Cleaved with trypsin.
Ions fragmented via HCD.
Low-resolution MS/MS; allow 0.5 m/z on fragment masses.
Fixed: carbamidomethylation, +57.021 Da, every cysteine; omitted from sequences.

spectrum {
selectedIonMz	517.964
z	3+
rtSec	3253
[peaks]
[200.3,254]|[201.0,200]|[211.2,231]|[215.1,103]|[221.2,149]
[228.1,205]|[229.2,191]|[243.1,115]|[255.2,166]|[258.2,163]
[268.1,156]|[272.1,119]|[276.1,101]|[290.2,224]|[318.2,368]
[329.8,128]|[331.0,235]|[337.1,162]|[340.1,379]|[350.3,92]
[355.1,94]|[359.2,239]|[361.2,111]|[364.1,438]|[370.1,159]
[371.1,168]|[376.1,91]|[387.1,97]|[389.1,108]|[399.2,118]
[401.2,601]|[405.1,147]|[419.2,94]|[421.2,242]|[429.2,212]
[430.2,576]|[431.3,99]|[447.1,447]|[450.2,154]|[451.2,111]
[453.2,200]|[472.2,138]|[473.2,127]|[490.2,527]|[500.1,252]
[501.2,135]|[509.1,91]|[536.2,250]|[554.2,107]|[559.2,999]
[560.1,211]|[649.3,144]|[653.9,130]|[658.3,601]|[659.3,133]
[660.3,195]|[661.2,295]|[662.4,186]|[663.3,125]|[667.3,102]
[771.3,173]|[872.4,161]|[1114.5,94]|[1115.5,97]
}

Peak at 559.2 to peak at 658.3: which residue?
The distance between the peaks is 99.1, which fits the residue mass of valine (V), 99.1.

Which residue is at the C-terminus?
Arginine (R)

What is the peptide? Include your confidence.
NLPLELTLVEASPR
Reliability: 0.99

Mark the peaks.
559.2,y5
658.3,y6
430.2,y4
421.2,b4-NH3
359.2,y3
560.1,y5 isotope
228.1,b2
771.3,y7
872.4,y8
659.3,y6 isotope
329.8,y6²⁺
272.1,y2
431.3,y4 isotope
1114.5,y10

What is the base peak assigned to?
For m/z 559.2, the assignment is y5: the last 5 residues (EASPR), charge 1+.

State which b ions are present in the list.
b2.

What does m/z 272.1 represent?
m/z: 272.1 | Ion: y2 | Description: the last 2 residues (PR), charge 1+

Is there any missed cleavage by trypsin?
Zero.